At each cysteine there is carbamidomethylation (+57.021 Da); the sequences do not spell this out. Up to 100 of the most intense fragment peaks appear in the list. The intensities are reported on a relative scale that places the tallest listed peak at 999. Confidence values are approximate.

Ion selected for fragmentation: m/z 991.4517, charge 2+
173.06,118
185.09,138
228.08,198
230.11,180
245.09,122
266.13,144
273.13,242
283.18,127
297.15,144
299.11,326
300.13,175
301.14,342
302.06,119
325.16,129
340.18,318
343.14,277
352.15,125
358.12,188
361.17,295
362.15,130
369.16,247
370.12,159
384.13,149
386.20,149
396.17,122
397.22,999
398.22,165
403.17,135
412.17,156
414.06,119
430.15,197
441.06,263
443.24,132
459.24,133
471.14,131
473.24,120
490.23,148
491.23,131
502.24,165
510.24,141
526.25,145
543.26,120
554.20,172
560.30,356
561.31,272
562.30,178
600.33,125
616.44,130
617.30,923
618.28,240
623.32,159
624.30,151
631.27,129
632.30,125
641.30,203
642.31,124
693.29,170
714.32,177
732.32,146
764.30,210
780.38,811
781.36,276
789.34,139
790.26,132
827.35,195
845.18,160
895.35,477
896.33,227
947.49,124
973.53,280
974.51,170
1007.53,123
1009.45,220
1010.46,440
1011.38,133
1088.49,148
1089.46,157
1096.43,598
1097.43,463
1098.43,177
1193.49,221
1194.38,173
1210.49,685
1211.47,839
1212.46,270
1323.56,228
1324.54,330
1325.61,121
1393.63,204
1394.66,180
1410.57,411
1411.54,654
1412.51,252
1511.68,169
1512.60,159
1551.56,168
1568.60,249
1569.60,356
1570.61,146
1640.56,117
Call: IGGDAGTSLNSNDYGYGGQK[Label:13C(6)15N(2)] (0.99)
Calculated monoisotopic mass: 1980.8905 Da
Precursor mass error: -0.8 ppm
Explained intensity: 48%
Backbone bonds with an ion: 16 of 19
Protein: Far upstream element-binding protein 1 (FUBP1, Q96AE4)
Protein positions: 45-64
Order not fixed by the main ion series: I1-G3, Q19-K20
Matched peaks:
- 397.22: y(4)
- 617.30: y(6)
- 780.38: y(7)
- 1210.49: y(11)
- 1096.43: y(10)
- 895.35: y(8)
- 1097.43: y(10) isotope
- 1410.57: y(13)
- 560.30: y(5)
- 340.18: y(3)
- 973.53: b(11)
- 343.14: b(4)
- 781.36: y(7) isotope
- 1568.60: y(15) or b(16)-NH3
- 618.28: y(6) isotope
- 1323.56: y(12)
- 896.33: y(8) isotope
- 1193.49: y(11)-NH3
- 1009.45: y(9)
- 1393.63: y(13)-NH3
- 641.30: b(8)-H2O
- 228.08: b(3)
- 1394.66: y(13)-NH3 isotope
- 1194.38: y(11)-NH3 isotope
- 554.20: b(7)-H2O
- 974.51: b(11) isotope
- 1511.68: y(14)
- 398.22: y(4) isotope
- 1512.60: y(14) isotope
- 386.20: a(5)
- 266.13: y(2)-NH3
- 443.24: a(6)
- 471.14: b(6)
- 631.27: a(8)
- 325.16: b(4)-H2O
- 283.18: y(2)
- 396.17: b(5)-H2O
- 543.26: y(5)-NH3
- 414.06: b(5)

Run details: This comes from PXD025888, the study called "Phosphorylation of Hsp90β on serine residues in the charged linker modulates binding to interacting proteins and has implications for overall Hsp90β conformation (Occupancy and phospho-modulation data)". Biological source: Homo sapiens. Acquisition was done on Orbitrap Fusion. Fragments were measured at unit resolution, so match them within 0.5 m/z.